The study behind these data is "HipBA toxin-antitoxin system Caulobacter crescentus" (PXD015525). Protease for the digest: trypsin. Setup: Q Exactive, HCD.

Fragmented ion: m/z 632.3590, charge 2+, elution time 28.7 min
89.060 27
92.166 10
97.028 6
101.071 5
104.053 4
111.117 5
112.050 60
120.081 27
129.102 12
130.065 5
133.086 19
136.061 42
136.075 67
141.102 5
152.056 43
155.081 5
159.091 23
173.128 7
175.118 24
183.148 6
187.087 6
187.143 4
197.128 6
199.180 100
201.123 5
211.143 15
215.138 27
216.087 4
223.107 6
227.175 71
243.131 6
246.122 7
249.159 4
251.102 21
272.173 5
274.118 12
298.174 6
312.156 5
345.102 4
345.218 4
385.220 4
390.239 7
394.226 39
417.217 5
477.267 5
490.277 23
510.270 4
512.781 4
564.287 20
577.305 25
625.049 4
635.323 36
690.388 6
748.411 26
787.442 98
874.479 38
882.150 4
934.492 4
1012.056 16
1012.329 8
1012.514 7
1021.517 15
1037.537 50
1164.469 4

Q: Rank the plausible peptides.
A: LLYSPLSPFAR, probability 0.99

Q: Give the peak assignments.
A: 175.118 y1 +R, 490.277 y4 +PFA, 577.305 y5 +S, 690.388 y6 +L, 787.442 y7 +P, 394.226 y7²⁺, 874.479 y8 +S, 1037.537 y9 +Y, 227.175 b2 +LL, 390.239 b3 +Y, 477.267 b4 +S, 385.220 y7-H2O²⁺, 510.270 y9-H2O²⁺, 199.180 a2, 173.128 int(LS-CO), 183.148 int(PL-CO), 201.123 int(LS), 211.143 int(PL), 223.107 int(YS-CO), 251.102 int(YS), 298.174 int(SPL), 120.081 immonium F, 136.075 immonium Y

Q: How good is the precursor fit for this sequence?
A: A theoretical m/z of 632.3584 puts the error at +0.9 ppm.

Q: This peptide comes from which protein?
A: Glutathione S-transferase (CCNA_00146, A0A0H3C3W1), residues 3 to 13.